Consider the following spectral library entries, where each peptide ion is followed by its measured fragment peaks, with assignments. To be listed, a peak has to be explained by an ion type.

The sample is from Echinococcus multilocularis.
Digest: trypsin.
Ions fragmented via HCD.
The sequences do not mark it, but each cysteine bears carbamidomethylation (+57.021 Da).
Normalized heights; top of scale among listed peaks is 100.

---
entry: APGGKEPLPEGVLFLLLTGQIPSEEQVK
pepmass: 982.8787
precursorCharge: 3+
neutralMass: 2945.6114
mass_to_charge: [816.41,1114.57,1215.62,623.35,566.80,929.49,696.88,750.41,571.24,374.24,383.19,284.12,670.30,753.42,496.28,261.16,503.28,1328.70,355.20,443.18,1132.60,540.27,517.27,227.10,287.14,1040.52,340.20,1245.67,227.18,233.17,799.39,357.21,411.23,211.14,215.14,522.27,487.33,1505.84,798.40,1057.55,1198.60,1441.77,400.22,468.28,976.52,246.18,719.36,314.13,1392.76]
height: [100.0,33.6,25.4,20.0,18.9,17.5,17.5,15.2,13.3,12.9,12.5,11.5,11.4,10.7,9.5,9.4,9.1,8.2,7.8,7.7,7.5,7.3,6.9,6.4,6.1,5.8,5.3,5.1,4.9,4.8,4.6,4.6,4.5,4.4,4.3,4.1,3.9,3.7,3.7,3.5,3.5,3.4,3.3,3.3,3.2,3.2,3.2,3.2,3.1]
assignment: ["y7","y10","y11","b13 2+","b12 2+","y8","b14 2+","b8","int(PSEEQ)","y3","int(PEGV)","int(PEG)","int(PSEEQV)","b15 2+","int(PEGVL)","int(LF)","y4","y12","int(KEP)","int(PSEE)","b12","b6","b11 2+","int(EP)","int(TGQ)","y9-NH3","int(PGGK)","b13","int(LL)","int(LF-CO)","y7-NH3","y3-NH3","b5","int(PL)","int(LT)","b6-H2O","int(LFLL)","b15","y7-H2O","y9","y11-NH3","y13","int(LTGQ)","int(KEPL)","b10","y2","y6","int(PSE)","b14"]
Conf.: very high

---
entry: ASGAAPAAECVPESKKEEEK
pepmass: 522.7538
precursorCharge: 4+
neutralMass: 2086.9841
mass_to_charge: [1103.56,216.10,552.28,240.13,358.17,147.11,877.46,159.08,287.14,526.26,662.34,369.18,198.09,258.14,361.12,200.10,508.25,340.16,276.15,455.23,681.83,498.27,1085.54,437.22,817.38,570.32]
height: [100.0,59.9,48.1,40.1,35.7,35.6,31.8,30.1,26.3,25.7,23.6,22.1,21.7,21.2,20.1,19.7,18.5,18.0,18.0,15.2,15.1,13.2,13.1,12.5,11.9,11.0]
assignment: ["y9","b3","y9 2+","int(AAP)","b5","y1","y7","b2","b4","b7","y5","int(PAAE)","b3-H2O","y2-H2O","int(AEC)","int(GAA)","b7-H2O","b5-H2O","y2","b6","y11 2+","a7","y9-H2O","b6-H2O","y14 2+","int(PESKK)"]
Conf.: very high

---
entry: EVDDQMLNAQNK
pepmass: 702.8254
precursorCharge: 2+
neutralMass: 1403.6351
mass_to_charge: [201.12,687.38,574.30,261.16,818.42,460.25,129.10,211.11,359.12,1176.53,231.06,441.16,326.13,147.11,372.19,569.22,244.09,101.07,371.20,929.45,700.26,557.27,229.12,389.21,314.15,130.09,458.19,102.06,946.48,1061.50,244.13,490.16,200.10,203.07,216.10,228.13,186.09,299.17,375.13]
height: [100.0,43.4,42.4,37.8,32.6,31.9,31.2,31.1,22.4,21.9,21.1,21.1,17.0,16.5,16.5,15.9,15.7,14.6,13.3,12.3,12.1,11.5,11.4,10.9,10.5,9.6,9.2,8.9,8.0,7.5,7.4,6.8,6.3,6.3,6.1,5.8,4.9,4.8,4.3]
assignment: ["a2","y6","y5","y2","y7","y4","y1-H2O","b2-H2O","int(DDQ)","y10","int(DD)","b4-H2O","b3-H2O","y1","y3-NH3","b5-H2O","int(DQ)","imm. Q","y3-H2O","y8-NH3","b6-H2O","y5-NH3","b2","y3","int(NAQ)","y1-NH3","int(VDDQ)","a1","y8","y9","y2-NH3","int(DDQM)","int(AQ)","int(DD-CO)","int(DQ-CO)","int(LN)","int(NA)","int(LNA)","int(DQM)"]
Conf.: very high

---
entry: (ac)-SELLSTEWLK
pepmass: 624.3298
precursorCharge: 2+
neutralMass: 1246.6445
mass_to_charge: [241.08,763.40,102.06,259.09,130.05,372.18,159.09,876.48,147.11,344.18,446.28,260.20,129.10,504.21,130.09,318.13,676.37,199.18,300.12,215.14,575.32,417.18,201.12,272.17,316.13,485.26,989.56,300.17,243.13,745.38,231.10,242.19,227.18,431.21]
height: [100.0,55.5,51.2,47.9,46.5,44.1,34.0,31.2,27.3,21.6,21.0,18.7,17.7,15.3,13.9,13.8,12.3,11.0,11.0,9.6,8.9,7.5,7.3,6.9,6.8,6.7,5.3,5.2,5.0,4.2,4.1,4.1,4.1,3.7]
assignment: ["b2-H2O","y6","a1","b2","b1","b3","imm. W","y7","y1","a3","y3","y2","y1-H2O","int(STEW)","y1-NH3","int(STE)","y5","int(LL-CO)","int(STE-H2O)","int(EL-CO)","y4","int(TEW)","int(LS)","int(WL-CO)","int(EW)","b4","y8","int(WL)","int(EL)","y6-H2O","a2","y2-H2O","int(LL)","int(LSTE)"]
Conf.: very high